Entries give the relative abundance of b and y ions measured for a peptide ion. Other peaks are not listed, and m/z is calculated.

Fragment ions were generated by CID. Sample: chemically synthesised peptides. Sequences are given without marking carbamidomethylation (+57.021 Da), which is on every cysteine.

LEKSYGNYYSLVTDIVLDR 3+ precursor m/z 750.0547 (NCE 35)
243.134   11 = b2
251.653   1 = y4^2
290.146   84 = y2
308.195   4 = y5^2
311.166   1 = b5^2
371.229   34 = b3
403.230   192 = y3
416.232   17 = y7^2
458.261   10 = b4
465.766   25 = y8^2
478.230   17 = b8^2
502.298   337 = y4
522.308   20 = y9^2
559.761   33 = b9^2
565.824   14 = y10^2
603.277   54 = b10^2
615.382   201 = y5
621.324   35 = b5
647.356   34 = y11^2
659.819   171 = b11^2
678.346   38 = b6
709.354   364 = b12^2
728.888   79 = y12^2
730.409   425 = y6
759.877   24 = b13^2
785.909   8 = y13^2
792.389   51 = b7
814.420   26 = y14^2
817.391   320 = b14^2
831.457   999 = y7
873.933   195 = b15^2
895.952   14 = y15^2
930.525   441 = y8
939.468   21 = y16^2
955.452   86 = b8
1043.609   77 = y9
1068.036   7 = y18^2
1118.515   45 = b9
1130.642   98 = y10
1205.547   32 = b10
1293.705   13 = y11
1318.631   52 = b11
1417.700   21 = b12
1456.768   1 = y12
1518.747   2 = b13
1570.811   1 = y13
1633.774   2 = b14
1877.928   1 = y16

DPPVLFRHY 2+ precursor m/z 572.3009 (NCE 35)
182.081   1 = y1
213.087   3 = b2
310.140   3 = b3
319.140   4 = y2
368.200   1 = y5^2
409.208   6 = b4
413.235   1 = b7^2
417.735   1 = y6^2
466.261   34 = y7^2
475.241   5 = y3
481.764   18 = b8^2
514.787   999 = y8^2
522.292   6 = b5
622.310   12 = y4
669.361   3 = b6
735.394   11 = y5
825.462   4 = b7
834.462   5 = y6
931.515   18 = y7
962.521   2 = b8

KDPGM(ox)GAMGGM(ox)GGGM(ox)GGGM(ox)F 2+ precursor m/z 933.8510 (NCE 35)
313.122   47 = y2
341.182   119 = b3
370.143   51 = y3
398.203   28 = b4
427.165   79 = y4
484.186   200 = y5
533.212   5 = b11^2
545.239   233 = b5
602.260   71 = b6
631.221   81 = y6
673.297   502 = b7
688.243   176 = y7
692.262   27 = b15^2
720.772   198 = b16^2
745.264   196 = y8
749.283   77 = b17^2
777.794   149 = b18^2
802.286   670 = y9
804.338   999 = b8
851.312   946 = b19^2
861.359   405 = b9
918.381   176 = b10

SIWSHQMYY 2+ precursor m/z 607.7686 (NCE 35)
182.081   204 = y1
201.123   29 = b2
306.150   1 = b5^2
345.145   554 = y2
387.203   19 = b3
435.700   27 = b7^2
474.235   19 = b4
476.185   37 = y3
507.711   668 = y7^2
517.232   880 = b8^2
564.253   9 = y8^2
611.294   4 = b5
739.352   35 = b6
741.302   37 = y5
828.334   77 = y6
870.393   756 = b7
1014.414   256 = y7
1033.456   999 = b8

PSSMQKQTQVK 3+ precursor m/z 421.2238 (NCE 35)
147.113   97 = y1
185.092   104 = b2
238.147   12 = y4^2
246.181   53 = y2
272.124   60 = b3
302.177   62 = y5^2
330.163   37 = b6^2
366.224   130 = y6^2
374.240   39 = y3
394.192   95 = b7^2
403.165   565 = b4
430.253   46 = y7^2
444.716   12 = b8^2
475.287   385 = y4
495.774   160 = y8^2
508.745   97 = b9^2
531.223   240 = b5
539.290   999 = y9^2
558.279   41 = b10^2
582.806   968 = y10^2
603.346   389 = y5
659.318   170 = b6
731.441   78 = y6
859.500   9 = y7
888.424   3 = b8
990.540   5 = y8
1016.483   4 = b9